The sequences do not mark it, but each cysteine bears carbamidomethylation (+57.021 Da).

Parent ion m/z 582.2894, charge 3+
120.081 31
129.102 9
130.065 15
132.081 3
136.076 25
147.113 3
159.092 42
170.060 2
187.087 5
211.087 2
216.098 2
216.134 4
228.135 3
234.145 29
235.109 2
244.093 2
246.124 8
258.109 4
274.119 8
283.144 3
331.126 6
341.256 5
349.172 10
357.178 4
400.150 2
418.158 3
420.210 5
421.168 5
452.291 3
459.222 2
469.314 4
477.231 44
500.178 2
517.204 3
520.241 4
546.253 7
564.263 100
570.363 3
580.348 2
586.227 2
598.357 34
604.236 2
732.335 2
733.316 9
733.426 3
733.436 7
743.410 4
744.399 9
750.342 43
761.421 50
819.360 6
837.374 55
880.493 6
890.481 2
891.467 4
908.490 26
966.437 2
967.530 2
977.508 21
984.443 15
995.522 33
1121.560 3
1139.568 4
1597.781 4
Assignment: KLVQEYFSWSGADSK (99%)
Chemical formula: C80H117N19O25 | Theoretical neutral mass: 1743.8468 Da | Intensity explained: 90% | Cleavages seen: 12 of 14 | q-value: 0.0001 | Observed mass: 1743.846 Da | Residues the ladder does not order: K1-V3
Fragment assignments:
| m/z | ion |
|---|---|
| 120.081 | imm F |
| 129.102 | y1-H2O |
| 136.076 | imm Y |
| 147.113 | y1 |
| 159.092 | imm W |
| 216.098 | SGA internal |
| 216.134 | y2-H2O |
| 228.135 | VQ internal |
| 234.145 | y2 |
| 235.109 | FS internal |
| 244.093 | GAD internal |
| 258.109 | QE internal |
| 274.119 | y6-NH3^2+ |
| 331.126 | SGAD internal |
| 341.256 | b3 |
| 349.172 | y3 |
| 357.178 | VQE internal |
| 420.210 | y4 |
| 452.291 | b4-NH3 |
| 459.222 | y5-H2O |
| 469.314 | b4 |
| 477.231 | y5 |
| 520.241 | VQEY internal |
| 546.253 | y6-H2O |
| 564.263 | y6 |
| 570.363 | a5 |
| 580.348 | b5-H2O |
| 598.357 | b5 |
| 732.335 | y7-H2O |
| 733.316 | y7-NH3 |
| 733.426 | a6 |
| 743.410 | b6-H2O |
| 744.399 | b6-NH3 |
| 750.342 | y7 |
| 761.421 | b6 |
| 819.360 | y8-H2O |
| 837.374 | y8 |
| 880.493 | a7 |
| 890.481 | b7-H2O |
| 891.467 | b7-NH3 |
| 908.490 | b7 |
| 966.437 | y9-H2O |
| 967.530 | a8 |
| 977.508 | b8-H2O |
| 984.443 | y9 |
| 995.522 | b8 |

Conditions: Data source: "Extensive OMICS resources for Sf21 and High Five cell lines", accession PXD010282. The study covers Spodoptera frugiperda and Trichoplusia ni. Sample conditions: strain: High Five; material: cells; extract: tryptic peptides, high pH reversed-phase prefractionated; method: MaxQuant Andromeda peak list, HCD FTMS. For digestion, trypsin was used. Where isotope peaks gave a fragment's charge, it was converted to its singly charged m/z.